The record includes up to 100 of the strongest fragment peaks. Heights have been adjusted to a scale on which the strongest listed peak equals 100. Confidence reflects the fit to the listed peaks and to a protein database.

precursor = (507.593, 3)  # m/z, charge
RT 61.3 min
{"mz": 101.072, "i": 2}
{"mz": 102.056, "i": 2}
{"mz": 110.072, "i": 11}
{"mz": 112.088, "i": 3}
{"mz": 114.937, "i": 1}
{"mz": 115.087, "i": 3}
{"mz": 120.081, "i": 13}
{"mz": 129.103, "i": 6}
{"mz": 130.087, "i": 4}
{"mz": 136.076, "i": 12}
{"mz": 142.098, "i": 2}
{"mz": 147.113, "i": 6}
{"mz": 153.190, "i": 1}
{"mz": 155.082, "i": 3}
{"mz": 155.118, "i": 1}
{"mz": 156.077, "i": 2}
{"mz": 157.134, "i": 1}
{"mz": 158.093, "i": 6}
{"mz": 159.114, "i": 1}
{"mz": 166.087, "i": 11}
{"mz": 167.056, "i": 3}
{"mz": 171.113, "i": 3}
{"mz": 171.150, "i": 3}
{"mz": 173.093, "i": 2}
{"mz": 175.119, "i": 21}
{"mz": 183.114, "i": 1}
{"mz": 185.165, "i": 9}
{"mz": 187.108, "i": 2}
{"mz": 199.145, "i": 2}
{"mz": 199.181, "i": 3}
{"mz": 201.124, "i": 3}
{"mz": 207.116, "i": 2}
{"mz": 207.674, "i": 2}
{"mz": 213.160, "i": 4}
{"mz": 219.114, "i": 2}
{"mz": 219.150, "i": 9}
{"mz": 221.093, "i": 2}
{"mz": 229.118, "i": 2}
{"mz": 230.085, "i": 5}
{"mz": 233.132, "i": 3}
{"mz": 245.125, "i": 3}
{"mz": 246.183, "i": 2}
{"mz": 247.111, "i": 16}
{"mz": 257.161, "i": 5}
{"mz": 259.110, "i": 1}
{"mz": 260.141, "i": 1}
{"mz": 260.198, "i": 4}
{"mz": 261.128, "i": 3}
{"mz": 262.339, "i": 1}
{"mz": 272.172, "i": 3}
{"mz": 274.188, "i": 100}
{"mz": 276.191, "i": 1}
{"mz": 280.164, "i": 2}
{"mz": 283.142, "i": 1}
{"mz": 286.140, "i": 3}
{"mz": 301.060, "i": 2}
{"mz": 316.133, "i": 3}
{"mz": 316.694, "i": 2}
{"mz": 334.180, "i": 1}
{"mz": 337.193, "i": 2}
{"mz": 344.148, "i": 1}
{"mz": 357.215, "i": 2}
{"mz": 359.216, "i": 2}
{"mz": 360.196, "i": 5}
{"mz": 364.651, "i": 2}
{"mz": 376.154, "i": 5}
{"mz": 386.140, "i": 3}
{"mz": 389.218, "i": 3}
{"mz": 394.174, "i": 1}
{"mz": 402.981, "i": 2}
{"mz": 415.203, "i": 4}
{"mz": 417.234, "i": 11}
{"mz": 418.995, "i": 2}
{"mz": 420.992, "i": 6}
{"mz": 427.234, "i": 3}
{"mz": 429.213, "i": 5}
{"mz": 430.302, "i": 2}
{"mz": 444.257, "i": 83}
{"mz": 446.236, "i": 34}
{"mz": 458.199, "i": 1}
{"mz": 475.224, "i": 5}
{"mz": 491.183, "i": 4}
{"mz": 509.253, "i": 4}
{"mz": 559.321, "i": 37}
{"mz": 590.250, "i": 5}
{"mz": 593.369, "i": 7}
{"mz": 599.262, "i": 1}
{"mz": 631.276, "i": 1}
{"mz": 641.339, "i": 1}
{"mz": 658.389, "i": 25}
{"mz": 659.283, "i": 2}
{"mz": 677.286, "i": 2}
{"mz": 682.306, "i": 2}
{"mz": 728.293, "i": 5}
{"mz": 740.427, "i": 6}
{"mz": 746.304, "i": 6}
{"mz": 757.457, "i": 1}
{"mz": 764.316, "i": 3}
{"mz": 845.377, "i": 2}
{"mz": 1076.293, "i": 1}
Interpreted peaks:
y1 +R	175.119
y2 +V	274.188
y3 +D	389.218
y4 +G	446.236
y5 +I	559.321
y5++	280.164
y6 +V	658.389
y7 +V	757.457
b2 +VM(ox)	247.111
b3 +I	360.196
b4 +D	475.224
b5 +D	590.250
b6 +S	677.286
b7 +S	764.316
y1-NH3	158.093
y2-NH3	257.161
y4-NH3	429.213
y7-NH3	740.427
b2-CH4SO	183.114
b7-H2O	746.304
b8-H2O	845.377
a2	219.114
SV-CO internal	159.114
IG internal	171.113
VV-CO internal	171.150
VI-CO internal	185.165
SV internal	187.108
VV internal	199.145
ID-CO internal	201.124
VI internal	213.160
ID internal	229.118
M(ox)I-CO internal	233.132
M(ox)I internal	261.128
IGD internal	286.140
IDD internal	344.148
M(ox)ID internal	376.154
M(ox)IDD internal	491.183
imm. R-NH3	112.088
Ranking: {"VM(ox)IDDSSVVIGDVR": "almost certain, 99%"}
Modified residues: oxidation on M2
Elemental formula: C63H109N17O24S
Theoretical neutral mass: 1519.7552 Da
Intensity explained: 54%
Cleavages seen: 12 of 13
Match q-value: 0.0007
Precursor neutral mass: 1519.757 Da
Order not fixed by the main ion series: V1-M2

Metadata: Protein cleavage by trypsin. Acquisition details: instrument Q Exactive HF, fragmentation HCD.